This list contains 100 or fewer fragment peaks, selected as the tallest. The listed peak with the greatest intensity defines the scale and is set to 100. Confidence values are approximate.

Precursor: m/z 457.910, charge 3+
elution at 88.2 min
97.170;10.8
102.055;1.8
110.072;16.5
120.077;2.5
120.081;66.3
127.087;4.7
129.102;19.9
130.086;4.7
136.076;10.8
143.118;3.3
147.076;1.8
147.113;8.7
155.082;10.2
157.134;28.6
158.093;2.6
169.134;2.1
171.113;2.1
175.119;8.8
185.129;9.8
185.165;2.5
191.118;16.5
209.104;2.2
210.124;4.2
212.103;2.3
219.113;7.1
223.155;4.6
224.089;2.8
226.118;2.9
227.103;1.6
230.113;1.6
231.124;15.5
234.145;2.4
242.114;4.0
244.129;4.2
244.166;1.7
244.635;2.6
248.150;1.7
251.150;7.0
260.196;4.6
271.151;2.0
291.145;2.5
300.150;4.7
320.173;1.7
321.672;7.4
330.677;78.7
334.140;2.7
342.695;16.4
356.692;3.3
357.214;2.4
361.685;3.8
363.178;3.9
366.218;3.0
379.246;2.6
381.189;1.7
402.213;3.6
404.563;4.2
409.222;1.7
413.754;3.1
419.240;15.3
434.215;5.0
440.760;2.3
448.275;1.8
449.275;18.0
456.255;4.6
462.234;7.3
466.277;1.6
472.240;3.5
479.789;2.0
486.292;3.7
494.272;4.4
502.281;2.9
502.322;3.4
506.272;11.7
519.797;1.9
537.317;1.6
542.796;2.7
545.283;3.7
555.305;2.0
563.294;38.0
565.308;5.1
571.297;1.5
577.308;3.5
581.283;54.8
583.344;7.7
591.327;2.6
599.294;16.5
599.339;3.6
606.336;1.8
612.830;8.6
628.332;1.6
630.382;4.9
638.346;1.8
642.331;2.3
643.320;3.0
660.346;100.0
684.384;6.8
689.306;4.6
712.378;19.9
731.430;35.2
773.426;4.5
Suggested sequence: FADKHIPGSPFR
Match confidence: 99%
Mods: none
Molecular formula: C64H94N18O16
Theoretical neutral mass: 1370.7095 Da
Matched intensity: 64%
Bond coverage: 10 of 11
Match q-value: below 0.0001
Source protein: Filamin-A (cher, Q9VEN1)
Location: 1008-1019
Taxon: Drosophila melanogaster
Residues the ladder does not order: P10-F11
Peak assignments:
mz,ion
110.07,immonium H
120.08,immonium F
127.09,internal PG-CO
155.08,internal PG
158.09,y1-NH3+
175.12,y1+
191.12,a2+
210.12,y3++
219.11,b2+
223.16,internal HI-CO
242.11,internal PGS
244.13,internal DK
244.64,y4-H2O++
251.15,internal HI
291.15,b5-H2O++
300.15,b5++
321.67,y6-H2O++
330.68,y6++
334.14,b3+
356.69,b6++
379.25,internal KHI
381.19,internal DKH
402.21,y3-NH3+
419.24,y3+
462.23,b4+
494.27,internal DKHI
506.27,y4+
519.80,y9++
545.28,y5-H2O+
563.29,y5+
571.30,a5+
577.31,y10++
581.28,b5-H2O+
599.29,b5+
612.83,y11++
642.33,y6-H2O+
643.32,y6-NH3+
660.35,y6+
684.38,a6+
712.38,b6+
773.43,y7+

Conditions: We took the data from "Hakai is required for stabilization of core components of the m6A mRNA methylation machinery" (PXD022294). The sample comes from Drosophila melanogaster. The sample: strain: S2R+; material: cells; genotype: control knockdown (lacZ dsRNA). The digesting enzyme was trypsin. Acquisition details: instrument Q Exactive Plus, fragmentation HCD.